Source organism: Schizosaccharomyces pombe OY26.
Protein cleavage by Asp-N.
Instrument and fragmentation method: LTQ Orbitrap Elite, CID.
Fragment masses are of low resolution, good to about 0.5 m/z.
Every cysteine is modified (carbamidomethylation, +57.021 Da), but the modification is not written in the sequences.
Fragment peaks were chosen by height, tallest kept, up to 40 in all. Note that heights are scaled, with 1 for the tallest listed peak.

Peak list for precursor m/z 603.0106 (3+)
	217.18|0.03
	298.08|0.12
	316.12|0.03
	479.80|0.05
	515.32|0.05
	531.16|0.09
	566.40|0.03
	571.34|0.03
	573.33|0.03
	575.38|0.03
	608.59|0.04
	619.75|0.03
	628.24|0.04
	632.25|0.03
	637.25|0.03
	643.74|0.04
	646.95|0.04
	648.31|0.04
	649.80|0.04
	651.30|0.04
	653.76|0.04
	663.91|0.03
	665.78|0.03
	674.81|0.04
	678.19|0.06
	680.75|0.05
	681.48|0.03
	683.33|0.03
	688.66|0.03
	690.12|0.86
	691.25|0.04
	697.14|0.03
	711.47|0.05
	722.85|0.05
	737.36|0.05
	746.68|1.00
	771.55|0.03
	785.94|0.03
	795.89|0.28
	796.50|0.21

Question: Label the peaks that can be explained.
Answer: y8^2 479.80, y9^2 +A 515.32, y10^2 +W 608.59, y11^2 +Y 690.12, y12^2 +I 746.68, y13^2 +V 795.89, y13^3 531.16, b2 +DT 217.18, b3 +V 316.12, b3-H2O 298.08

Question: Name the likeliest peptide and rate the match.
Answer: DTVIYWAPLKLKTMK
Chance of being right: 0.99

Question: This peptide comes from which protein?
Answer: Aminopeptidase 1 (ape1, Q9USX1), residues 498 to 512.